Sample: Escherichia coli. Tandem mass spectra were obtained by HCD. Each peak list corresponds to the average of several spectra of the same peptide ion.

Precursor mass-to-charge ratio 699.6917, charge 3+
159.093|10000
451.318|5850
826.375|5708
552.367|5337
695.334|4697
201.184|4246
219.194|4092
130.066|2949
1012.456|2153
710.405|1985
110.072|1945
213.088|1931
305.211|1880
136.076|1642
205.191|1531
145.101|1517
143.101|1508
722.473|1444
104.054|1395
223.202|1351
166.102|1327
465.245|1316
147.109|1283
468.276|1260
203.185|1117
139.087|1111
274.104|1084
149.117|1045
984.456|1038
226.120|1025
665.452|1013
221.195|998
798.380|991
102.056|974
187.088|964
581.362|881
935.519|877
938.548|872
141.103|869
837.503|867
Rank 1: [+304.2054]-C[+57.0215]TEMWFTDGLTK[+304.2054], 99%
PTMs: an iTRAQ 8-plex tag on the N-terminus, carbamidomethylation on C1 and an iTRAQ 8-plex tag on K12 | Formula: C79[13C]14H145N21[15N]2O27S2 | Theoretical neutral mass: 2096.0532 Da | Intensity explained: 55% | Protein: Peptidyl-tRNA hydrolase (pth, P0A7D1) | Location: 172-183 | Protein's organism: Escherichia coli
Fragment ions:
ion	m/z
immonium W	159.093
y1+	451.318
b4+	826.375
y2+	552.367
b3+	695.334
b5+	1012.456
intact tag	305.211
y4+	722.473
immonium M	104.054
b1+	465.245
internal TDG	274.104
a5+	984.456
y3+	665.452
a4+	798.380
immonium E	102.056
y6+	938.548
y5+	837.503